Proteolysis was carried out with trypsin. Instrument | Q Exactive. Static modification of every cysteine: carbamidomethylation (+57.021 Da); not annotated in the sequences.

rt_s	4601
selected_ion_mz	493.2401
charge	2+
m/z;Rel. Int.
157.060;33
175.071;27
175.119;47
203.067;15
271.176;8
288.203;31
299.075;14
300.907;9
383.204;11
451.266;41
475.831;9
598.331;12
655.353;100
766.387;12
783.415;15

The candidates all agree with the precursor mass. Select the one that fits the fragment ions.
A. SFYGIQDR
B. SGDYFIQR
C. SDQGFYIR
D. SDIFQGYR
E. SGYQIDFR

C

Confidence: high, 99%
Ions assigned: 175.119 [y1] | 288.203 [y2] | 451.266 [y3] | 598.331 [y4] | 655.353 [y5] | 783.415 [y6] | 203.067 [b2] | 271.176 [y2-NH3] | 766.387 [y6-NH3] | 175.071 [a2]